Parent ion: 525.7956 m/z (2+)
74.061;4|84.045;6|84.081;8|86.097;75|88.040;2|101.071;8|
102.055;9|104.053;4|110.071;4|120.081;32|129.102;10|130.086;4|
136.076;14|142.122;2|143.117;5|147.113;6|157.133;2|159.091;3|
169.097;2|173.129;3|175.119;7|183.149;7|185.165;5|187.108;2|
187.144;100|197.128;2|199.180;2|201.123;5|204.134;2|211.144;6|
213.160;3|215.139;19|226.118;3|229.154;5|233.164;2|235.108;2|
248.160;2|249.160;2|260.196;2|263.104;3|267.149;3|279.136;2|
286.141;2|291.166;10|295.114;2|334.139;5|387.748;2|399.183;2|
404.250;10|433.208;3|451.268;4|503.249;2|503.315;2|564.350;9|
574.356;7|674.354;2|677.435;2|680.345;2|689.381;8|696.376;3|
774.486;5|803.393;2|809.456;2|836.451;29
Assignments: 74.061 a1 | 84.081 immonium K-NH3 | 86.097 immonium L/I | 88.040 immonium D | 120.081 immonium F | 129.102 y1-H2O | 130.086 y1-NH3 | 147.113 y1 | 173.129 internal LS-CO | 185.165 internal VL-CO | 187.108 y2-NH3 | 187.144 a2 | 197.128 b2-H2O | 201.123 internal LS | 204.134 y2 | 213.160 internal VL | 215.139 b2 | 235.108 internal FD-CO | 263.104 internal FD | 286.141 internal DAV | 291.166 y3 | 334.139 internal FDA | 404.250 y4 | 433.208 internal FDAV | 503.315 y5 | 574.356 y6 | 689.381 y7 | 836.451 y8
Suggested sequence: TIFDAVLSGK (firm, 99%)
Elemental formula: C48H79N11O15
Error: +0.9 ppm
Share of listed intensity explained: 72%
Bonds covered: 8 of 9
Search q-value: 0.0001
Protein: Cell division control protein CDC19 (GL50803_0017413, A8B8T1)
Location: 466-475
Species: Giardia intestinalis
Order not shown by the fragments: T1-I2

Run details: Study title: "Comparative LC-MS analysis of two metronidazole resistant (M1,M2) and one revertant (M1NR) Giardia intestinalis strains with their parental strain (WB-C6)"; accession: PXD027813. The sample derives from Giardia lamblia ATCC 50803. Conditions of this sample: material: trophozoite cells; medium: TYI-S-33; strain: WB-C6; genotype: parental, metronidazole sensitive. The digesting enzyme was trypsin. Instrument = Q Exactive Plus; fragmentation = HCD.